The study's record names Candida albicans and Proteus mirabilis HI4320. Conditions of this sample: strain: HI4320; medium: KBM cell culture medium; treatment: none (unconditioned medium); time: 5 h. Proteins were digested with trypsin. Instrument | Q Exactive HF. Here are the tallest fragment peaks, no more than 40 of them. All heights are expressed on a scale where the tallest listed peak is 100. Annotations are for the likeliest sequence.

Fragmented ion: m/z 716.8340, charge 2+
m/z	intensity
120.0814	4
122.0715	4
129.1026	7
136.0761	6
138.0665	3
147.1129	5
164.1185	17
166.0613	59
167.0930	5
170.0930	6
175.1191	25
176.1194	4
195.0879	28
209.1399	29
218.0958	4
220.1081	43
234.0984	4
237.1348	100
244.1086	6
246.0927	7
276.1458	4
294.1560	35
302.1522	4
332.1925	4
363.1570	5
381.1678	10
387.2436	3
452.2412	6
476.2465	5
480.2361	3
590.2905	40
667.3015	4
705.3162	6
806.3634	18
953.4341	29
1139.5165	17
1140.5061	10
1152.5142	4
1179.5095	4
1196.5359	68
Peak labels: 120.0814 = immonium F | 167.0930 = HG-CO internal | 175.1191 = y1 | 195.0879 = HG internal | 209.1399 = a2 | 237.1348 = b2 | 244.1086 = GW internal | 276.1458 = b3-H2O | 294.1560 = b3 | 381.1678 = HGW internal | 452.2412 = a4 | 476.2465 = y4 | 480.2361 = b4 | 590.2905 = y5 | 667.3015 = y11 2+ | 705.3162 = y6 | 806.3634 = y7 | 953.4341 = y8 | 1139.5165 = y9 | 1179.5095 = y10-NH3 | 1196.5359 = y10
What it could be:
- VHGWFTDNTAER	99%
Modified residues: none
Calculated mass: 1431.6531 Da
Error: +0.2 ppm
Matched intensity: 69%
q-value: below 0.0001
Protein match: Transketolase (tktA, B4EUH6)
Observed mass: 1431.653 Da
Order not shown by the fragments: T9-E11